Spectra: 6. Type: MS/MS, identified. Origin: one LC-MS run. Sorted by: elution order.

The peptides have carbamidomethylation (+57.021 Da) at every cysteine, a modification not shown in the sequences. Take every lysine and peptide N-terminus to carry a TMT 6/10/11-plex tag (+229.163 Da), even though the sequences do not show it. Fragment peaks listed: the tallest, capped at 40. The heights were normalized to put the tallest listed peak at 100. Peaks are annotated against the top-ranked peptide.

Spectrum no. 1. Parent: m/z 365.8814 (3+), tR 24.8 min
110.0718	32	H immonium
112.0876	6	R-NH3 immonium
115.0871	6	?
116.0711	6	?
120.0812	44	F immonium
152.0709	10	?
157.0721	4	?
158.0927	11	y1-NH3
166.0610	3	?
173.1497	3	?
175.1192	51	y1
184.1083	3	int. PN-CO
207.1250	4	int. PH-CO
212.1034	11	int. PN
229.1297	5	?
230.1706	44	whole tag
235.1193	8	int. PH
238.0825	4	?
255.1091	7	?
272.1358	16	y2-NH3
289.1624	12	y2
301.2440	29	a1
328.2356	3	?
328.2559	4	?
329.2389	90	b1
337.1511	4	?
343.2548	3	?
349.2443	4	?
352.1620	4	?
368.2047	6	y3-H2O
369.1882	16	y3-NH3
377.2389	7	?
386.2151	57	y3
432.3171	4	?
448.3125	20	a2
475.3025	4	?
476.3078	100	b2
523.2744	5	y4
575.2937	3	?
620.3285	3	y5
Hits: {"VFPHPNR": "confident, 99%"}
Mods: only the fixed ones; Formula: C48[13C]4H79N14[15N]O11; Matched intensity: 87%; Source protein: Y-box-binding protein 3 (Ybx3, Q9JKB3); Location: 244-250; Precursor neutral mass: 1094.622 Da

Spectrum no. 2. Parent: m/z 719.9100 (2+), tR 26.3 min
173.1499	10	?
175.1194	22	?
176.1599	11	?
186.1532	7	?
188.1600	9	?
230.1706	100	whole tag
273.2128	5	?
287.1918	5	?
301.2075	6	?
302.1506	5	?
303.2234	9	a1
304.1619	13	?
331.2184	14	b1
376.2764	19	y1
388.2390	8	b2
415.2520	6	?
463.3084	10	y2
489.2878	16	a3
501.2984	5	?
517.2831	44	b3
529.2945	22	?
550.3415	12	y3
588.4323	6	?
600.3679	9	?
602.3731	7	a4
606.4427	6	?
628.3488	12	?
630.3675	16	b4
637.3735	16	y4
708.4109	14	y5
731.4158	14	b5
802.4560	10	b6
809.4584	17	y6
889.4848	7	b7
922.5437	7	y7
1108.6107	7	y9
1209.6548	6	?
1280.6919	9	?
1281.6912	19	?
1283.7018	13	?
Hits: {"TGEITASSSK": "probable, 90%"}
Mods: only the fixed ones; Formula: C55[13C]8H109N13[15N]2O22; Matched intensity: 63%; Source protein: Nuclear protein localization protein 4 homolog (Nploc4, P60670); Location: 53-62; Precursor neutral mass: 1437.805 Da

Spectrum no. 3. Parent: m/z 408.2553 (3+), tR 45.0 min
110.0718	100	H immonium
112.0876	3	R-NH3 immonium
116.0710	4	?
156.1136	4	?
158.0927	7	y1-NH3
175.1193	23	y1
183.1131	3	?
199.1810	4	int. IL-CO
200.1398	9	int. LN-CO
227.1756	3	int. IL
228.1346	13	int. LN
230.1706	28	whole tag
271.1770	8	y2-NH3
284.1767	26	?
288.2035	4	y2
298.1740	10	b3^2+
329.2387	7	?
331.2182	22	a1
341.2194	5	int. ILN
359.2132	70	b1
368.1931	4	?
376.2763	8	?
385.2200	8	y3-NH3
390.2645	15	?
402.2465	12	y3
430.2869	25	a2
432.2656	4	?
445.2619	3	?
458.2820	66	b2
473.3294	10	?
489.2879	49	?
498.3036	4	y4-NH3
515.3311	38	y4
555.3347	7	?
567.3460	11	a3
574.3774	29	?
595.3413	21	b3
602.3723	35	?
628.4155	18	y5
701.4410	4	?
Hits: {"EVHILNLR": "confident, 99%"}
Mods: only the fixed ones; Formula: C52[13C]4H96N15[15N]O14; Matched intensity: 71%; Source protein: Transforming growth factor beta receptor type 3 (Tgfbr3, O88393); Location: 65-72; Precursor neutral mass: 1221.744 Da

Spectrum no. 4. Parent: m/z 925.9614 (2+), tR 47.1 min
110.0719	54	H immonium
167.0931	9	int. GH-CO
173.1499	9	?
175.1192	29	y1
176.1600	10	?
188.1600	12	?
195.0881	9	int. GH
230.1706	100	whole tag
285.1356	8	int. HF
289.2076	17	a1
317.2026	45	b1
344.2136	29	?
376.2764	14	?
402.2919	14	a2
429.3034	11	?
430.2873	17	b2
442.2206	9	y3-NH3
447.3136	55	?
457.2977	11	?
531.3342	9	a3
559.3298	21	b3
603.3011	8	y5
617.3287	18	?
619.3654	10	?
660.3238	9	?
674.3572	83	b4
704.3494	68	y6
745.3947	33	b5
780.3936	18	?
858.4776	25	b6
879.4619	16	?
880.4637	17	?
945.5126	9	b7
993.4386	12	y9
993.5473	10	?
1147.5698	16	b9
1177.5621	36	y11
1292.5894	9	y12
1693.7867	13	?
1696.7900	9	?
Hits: {"SLEDALSSDTSGHFR": "confident, 99%"}
Mods: only the fixed ones; Formula: C75[13C]4H124N21[15N]O29; Matched intensity: 70%; Precursor neutral mass: 1849.908 Da
Likely interfering peptide: NICYVITHGDAK (2+, m/z 925.01): 376.28 = y1, 447.31 = y2, 457.30 = b2, 617.33 = b3, 619.37 = y4, 780.39 = b4, 879.46 = b5

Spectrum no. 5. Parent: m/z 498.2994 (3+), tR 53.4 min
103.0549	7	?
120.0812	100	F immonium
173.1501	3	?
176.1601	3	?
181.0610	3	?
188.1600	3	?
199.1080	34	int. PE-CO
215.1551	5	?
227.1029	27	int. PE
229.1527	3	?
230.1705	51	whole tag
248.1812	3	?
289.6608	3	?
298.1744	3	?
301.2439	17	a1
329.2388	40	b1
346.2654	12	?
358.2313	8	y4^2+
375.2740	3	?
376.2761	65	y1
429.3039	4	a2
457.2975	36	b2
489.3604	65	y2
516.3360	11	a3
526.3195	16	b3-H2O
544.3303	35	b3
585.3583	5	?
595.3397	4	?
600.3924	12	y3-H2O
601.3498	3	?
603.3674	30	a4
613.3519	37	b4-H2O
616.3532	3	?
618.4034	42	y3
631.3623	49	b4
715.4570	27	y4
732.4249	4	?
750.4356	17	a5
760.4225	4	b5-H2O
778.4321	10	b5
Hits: {"VQSSFPEIK": "confident, 99%"}
Mods: only the fixed ones; Formula: C63[13C]8H115N13[15N]2O19; Matched intensity: 92%; Source protein: Microtubule-associated protein (Map4, A0A0G2JFH2); Location: 698-706; Precursor neutral mass: 1491.876 Da

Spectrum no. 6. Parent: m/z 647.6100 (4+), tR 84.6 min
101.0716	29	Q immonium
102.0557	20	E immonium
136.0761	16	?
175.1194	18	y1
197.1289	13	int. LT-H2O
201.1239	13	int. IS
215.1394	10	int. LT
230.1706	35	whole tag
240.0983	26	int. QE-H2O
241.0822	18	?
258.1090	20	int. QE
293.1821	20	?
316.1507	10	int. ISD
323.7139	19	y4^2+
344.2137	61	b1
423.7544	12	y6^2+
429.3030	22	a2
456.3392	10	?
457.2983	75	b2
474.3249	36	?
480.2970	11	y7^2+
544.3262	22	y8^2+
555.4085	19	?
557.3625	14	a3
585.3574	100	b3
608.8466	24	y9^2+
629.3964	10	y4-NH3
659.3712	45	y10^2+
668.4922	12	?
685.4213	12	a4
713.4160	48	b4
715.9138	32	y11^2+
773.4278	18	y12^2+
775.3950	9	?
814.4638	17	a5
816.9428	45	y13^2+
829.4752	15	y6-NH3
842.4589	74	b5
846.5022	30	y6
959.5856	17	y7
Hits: {"NLQQEISDLTEQIAEGGKR": "confident, 99%"}
Mods: only the fixed ones; Formula: C104[13C]8H189N29[15N]2O38; Matched intensity: 87%; Precursor neutral mass: 2586.411 Da

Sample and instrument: Organism: Mus musculus. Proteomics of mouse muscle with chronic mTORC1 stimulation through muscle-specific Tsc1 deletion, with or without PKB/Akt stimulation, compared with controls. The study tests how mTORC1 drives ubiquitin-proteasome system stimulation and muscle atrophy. Recorded for this sample: material: skeletal muscle. Proteins were cut into peptides with trypsin. Which instrument? Q Exactive HF.